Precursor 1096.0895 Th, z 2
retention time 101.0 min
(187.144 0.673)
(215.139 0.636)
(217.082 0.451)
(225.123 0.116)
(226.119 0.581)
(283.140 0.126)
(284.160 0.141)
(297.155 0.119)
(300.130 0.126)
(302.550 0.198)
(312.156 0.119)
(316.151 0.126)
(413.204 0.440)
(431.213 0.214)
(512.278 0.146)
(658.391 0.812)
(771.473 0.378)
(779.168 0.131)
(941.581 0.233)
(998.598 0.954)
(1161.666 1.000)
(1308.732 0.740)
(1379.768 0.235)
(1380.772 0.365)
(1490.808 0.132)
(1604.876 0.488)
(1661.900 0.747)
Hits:
  TISEVGPQAFYGGLIGQNLVK (99%)
Modifications: none; Chemical formula: C100H159N25O30; Error: -1.8 ppm; Bond coverage: 11 of 20; Organism: Cajanus cajan; Order not fixed by the main ion series: T1-I2, S3-E4, P7-Q8, G13-L14, G16-K21
Labelled peaks: [(187.144, "a2"), (215.139, "b2"), (217.082, "internal SE"), (226.119, "internal PQ"), (283.140, "internal GPQ"), (284.160, "b3-H2O"), (297.155, "internal PQA"), (300.130, "internal GQN"), (316.151, "internal SEV"), (413.204, "b4-H2O"), (431.213, "b4"), (658.391, "y6"), (771.473, "y7"), (941.581, "y9"), (998.598, "y10"), (1161.666, "y11"), (1308.732, "y12"), (1379.768, "y13"), (1380.772, "y13 M+1"), (1490.808, "y14-NH3"), (1604.876, "y15"), (1661.900, "y16")]

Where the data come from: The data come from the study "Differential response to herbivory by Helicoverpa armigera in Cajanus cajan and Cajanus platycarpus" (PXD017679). The material is from Cajanus cajan. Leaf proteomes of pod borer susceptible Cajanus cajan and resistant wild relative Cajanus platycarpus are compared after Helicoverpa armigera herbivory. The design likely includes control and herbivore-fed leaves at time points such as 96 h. Sample details: material: leaf. The protein sample was treated with trypsin for digestion. The experiment used Q Exactive HF as its mass spectrometer.